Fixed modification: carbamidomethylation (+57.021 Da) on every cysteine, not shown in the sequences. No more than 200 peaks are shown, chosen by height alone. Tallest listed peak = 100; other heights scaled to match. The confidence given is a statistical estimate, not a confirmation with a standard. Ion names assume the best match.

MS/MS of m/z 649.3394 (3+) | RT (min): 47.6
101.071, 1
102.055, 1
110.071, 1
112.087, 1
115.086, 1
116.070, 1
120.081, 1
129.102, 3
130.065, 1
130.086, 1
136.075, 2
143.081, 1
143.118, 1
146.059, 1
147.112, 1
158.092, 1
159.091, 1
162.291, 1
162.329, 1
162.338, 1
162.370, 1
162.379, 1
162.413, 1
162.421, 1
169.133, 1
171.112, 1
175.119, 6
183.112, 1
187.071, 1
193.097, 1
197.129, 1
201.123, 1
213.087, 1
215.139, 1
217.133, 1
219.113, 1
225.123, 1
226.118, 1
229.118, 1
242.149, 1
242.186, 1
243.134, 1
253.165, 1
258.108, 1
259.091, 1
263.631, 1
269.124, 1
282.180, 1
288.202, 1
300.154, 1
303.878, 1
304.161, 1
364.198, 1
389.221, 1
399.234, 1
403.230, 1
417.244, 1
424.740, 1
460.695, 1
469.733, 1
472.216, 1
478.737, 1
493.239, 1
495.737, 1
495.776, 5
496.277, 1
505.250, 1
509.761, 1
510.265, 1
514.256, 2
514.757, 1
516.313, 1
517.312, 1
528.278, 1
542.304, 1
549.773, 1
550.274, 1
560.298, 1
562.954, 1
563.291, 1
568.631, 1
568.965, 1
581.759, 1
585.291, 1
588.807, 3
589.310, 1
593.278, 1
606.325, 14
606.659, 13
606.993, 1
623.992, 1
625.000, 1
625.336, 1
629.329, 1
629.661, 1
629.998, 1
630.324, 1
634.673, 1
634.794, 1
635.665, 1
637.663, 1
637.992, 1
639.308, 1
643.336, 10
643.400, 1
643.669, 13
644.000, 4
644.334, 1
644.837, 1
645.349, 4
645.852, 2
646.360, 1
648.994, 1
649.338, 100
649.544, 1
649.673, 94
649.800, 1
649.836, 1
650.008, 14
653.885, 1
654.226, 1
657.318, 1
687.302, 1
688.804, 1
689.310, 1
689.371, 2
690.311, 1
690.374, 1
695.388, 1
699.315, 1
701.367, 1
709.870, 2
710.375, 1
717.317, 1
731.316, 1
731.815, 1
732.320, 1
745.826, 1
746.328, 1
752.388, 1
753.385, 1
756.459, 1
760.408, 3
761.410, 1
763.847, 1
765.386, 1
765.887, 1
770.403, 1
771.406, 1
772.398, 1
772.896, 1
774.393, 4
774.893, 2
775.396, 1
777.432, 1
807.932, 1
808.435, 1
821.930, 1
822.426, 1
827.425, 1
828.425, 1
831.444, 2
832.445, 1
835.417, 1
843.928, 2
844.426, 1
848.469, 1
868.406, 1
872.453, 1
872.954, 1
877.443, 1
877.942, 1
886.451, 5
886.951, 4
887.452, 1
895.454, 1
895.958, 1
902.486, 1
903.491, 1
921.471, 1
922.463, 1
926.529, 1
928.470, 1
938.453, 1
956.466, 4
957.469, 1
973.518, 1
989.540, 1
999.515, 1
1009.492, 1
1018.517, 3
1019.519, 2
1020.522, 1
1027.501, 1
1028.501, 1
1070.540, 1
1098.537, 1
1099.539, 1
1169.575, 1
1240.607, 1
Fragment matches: 175.119 y1, 304.161 y2, 403.230 y3, 777.432 y6, 389.221 y6^2+, 848.469 y7, 424.740 y7^2+, 495.776 y9^2+, 560.298 y10^2+, 588.807 y11^2+, 645.349 y12^2+, 709.870 y13^2+, 774.393 y14^2+, 568.631 y15^3+, 606.325 y16^3+, 243.134 b2, 399.234 b3, 528.278 b4, 657.318 b5, 770.403 b6, 827.425 b7, 956.466 b8, 478.737 b8^2+, 1027.501 b9, 514.256 b9^2+, 1098.537 b10, 549.773 b10^2+, 1169.575 b11, 585.291 b11^2+, 1240.607 b12, 772.398 b14^2+, 821.930 b15^2+, 886.451 b16^2+, 158.092 y1-NH3, 542.304 y4-NH3, 689.371 y5-NH3, 760.408 y6-NH3, 831.444 y7-NH3, 902.486 y8-NH3, 973.518 y9-NH3, 765.386 y14-H2O^2+, 843.928 y15-NH3^2+, 225.123 b2-H2O, 639.308 b5-H2O, 752.388 b6-H2O, 938.453 b8-H2O, 469.733 b8-H2O^2+, 1009.492 b9-H2O, 505.250 b9-H2O^2+, 877.443 b16-H2O^2+, 102.055 a1, 215.139 a2, 928.470 a8, 999.515 a9, 1070.540 a10, 643.336 parent-H2O^3+, 649.338 parent^3+, 115.086 int. AA-CO, 143.081 int. AA, 143.118 int. LG-CO, 171.112 int. LG, 187.071 int. GE, 201.123 int. VE-CO, 219.113 int. AF, 229.118 int. VE, 258.108 int. GEA, 259.091 int. EE, 300.154 int. ELG, 112.087 imm. R-NH3, 120.081 imm. F, 496.277 y9^2+ M+1, 514.757 b9^2+ M+1, 550.274 b10^2+ M+1, 568.965 y15^3+ M+1, 589.310 y11^2+ M+1, 606.659 y16^3+ M+1, 606.993 y16^3+ M+2, 643.669 parent-H2O^3+ M+1, 644.000 parent-H2O^3+ M+2, 644.334 parent-H2O^3+ M+3, 645.852 y12^2+ M+1, 649.673 parent^3+ M+1, 650.008 parent^3+ M+2, 690.374 y5-NH3 M+1, 710.375 y13^2+ M+1, 761.410 y6-NH3 M+1, 765.887 y14-H2O^2+ M+1, 771.406 b6 M+1, 772.896 b14^2+ M+1, 774.893 y14^2+ M+1, 775.396 y14^2+ M+2, 822.426 b15^2+ M+1, 828.425 b7 M+1, 832.445 y7-NH3 M+1, 844.426 y15-NH3^2+ M+1, 877.942 b16-H2O^2+ M+1, 886.951 b16^2+ M+1, 887.452 b16^2+ M+2, 903.491 y8-NH3 M+1, 957.469 b8 M+1, 1028.501 b9 M+1, 1099.539 b10 M+1
Best match: ELREELGEAAAAFRVER
Match probability: 0.99
Mass error: -2.8 ppm; Bonds covered: 15 of 16; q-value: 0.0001; Source protein: U8 snoRNA-decapping enzyme (NUDT16, Q96DE0); Residues: 76-92; Measured neutral mass: 1944.996 Da; Stretches of unproven order: F13-R14

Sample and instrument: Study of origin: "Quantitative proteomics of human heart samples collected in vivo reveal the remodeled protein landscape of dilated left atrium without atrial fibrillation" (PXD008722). The sample material stems from Homo sapiens. Recorded for this sample: material: right atrium biopsy; clinical group: mitral valve regurgitation; fraction: 12. The peptides come from proteins digested with trypsin. Acquired on Q Exactive with HCD.